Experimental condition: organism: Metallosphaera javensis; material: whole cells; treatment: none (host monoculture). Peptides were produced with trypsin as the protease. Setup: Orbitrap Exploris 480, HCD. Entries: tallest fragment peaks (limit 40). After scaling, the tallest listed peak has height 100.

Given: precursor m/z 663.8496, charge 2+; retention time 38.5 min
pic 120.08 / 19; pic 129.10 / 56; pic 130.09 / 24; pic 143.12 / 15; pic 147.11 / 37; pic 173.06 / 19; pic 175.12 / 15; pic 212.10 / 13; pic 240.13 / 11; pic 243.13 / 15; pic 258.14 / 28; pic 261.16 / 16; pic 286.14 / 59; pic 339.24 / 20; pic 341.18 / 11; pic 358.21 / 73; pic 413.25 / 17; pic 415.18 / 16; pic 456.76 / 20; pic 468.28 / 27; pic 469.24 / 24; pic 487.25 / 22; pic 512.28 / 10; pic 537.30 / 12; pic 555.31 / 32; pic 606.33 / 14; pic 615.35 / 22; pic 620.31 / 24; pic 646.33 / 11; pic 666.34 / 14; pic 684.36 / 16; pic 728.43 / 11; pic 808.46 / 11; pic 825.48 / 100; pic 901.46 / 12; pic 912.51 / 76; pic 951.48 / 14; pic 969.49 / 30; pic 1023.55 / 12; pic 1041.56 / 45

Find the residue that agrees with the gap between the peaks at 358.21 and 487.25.
Difference 129.04, in line with glutamate (E) (residue mass 129.04).

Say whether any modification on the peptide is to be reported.
Modifications to report: none.

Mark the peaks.
y1 (147.11), y2 (261.16), y3 (358.21), y4 (487.25), y5 (615.35), y6 (728.43), y7 (825.48), y7++ (413.25), y8 (912.51), y8++ (456.76), y9 (1041.56), y11++ (606.33), b2 (173.06), b3 (286.14), b4 (415.18), b9 (969.49), y1-H2O (129.10), y1-NH3 (130.09), y3-NH3 (341.18), y4-H2O (469.24), y7-NH3 (808.46), y9-H2O (1023.55), y9-H2O++ (512.28), b9-H2O (951.48), a3 (258.14), PN internal (212.10), LE internal (243.13), PLK internal (339.24), PLKE internal (468.28)

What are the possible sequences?
DGLESPLKEPNK
Estimated confidence: confident, 99%

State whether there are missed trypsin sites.
1 in total, after K8.

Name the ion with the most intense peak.
mz=825.48; ion=y7; description=the last 7 residues (PLKEPNK), charge 1+

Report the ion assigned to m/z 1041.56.
The peak at m/z 1041.56 comes from y9, that is, the last 9 residues (ESPLKEPNK), charge 1+.